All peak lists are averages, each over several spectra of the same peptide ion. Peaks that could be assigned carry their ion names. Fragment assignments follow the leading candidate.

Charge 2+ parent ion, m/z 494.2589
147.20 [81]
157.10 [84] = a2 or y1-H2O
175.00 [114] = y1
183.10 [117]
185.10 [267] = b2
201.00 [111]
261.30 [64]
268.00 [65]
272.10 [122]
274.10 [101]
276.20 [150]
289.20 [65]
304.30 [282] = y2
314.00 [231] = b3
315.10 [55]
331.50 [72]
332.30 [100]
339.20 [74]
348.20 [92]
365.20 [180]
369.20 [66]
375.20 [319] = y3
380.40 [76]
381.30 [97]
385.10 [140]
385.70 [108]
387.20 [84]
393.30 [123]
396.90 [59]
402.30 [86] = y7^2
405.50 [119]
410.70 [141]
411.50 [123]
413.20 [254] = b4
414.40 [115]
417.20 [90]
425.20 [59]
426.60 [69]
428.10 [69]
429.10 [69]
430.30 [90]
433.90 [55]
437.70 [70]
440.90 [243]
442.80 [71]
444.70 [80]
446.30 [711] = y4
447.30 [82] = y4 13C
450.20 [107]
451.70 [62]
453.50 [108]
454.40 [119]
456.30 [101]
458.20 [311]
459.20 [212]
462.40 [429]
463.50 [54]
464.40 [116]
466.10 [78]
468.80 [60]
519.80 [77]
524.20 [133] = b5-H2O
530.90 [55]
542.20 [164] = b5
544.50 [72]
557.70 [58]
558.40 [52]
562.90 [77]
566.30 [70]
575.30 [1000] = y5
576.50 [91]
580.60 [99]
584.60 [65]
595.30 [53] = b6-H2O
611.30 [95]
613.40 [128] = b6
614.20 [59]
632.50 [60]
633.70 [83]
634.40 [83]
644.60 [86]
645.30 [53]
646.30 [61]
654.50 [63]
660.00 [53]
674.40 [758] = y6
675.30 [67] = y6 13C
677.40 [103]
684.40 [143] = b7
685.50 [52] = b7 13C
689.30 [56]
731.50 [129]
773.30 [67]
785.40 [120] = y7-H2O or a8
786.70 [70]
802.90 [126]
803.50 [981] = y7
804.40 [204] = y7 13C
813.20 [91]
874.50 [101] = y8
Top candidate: LAEVEAAER (prob. 99%)
Modifications: none | Chemical formula: C41H70N12O16 | Calculated mass: 986.5033 Da | Share of listed intensity explained: 46% | Backbone bonds with an ion: 8 of 8 | From protein: Pre-mRNA-splicing factor sap61 (sap61, O59706) | Taxon: Schizosaccharomyces pombe

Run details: The sample was taken from Schizosaccharomyces pombe. Precursor fragmentation: CID. Fragment tolerance: 0.5 m/z.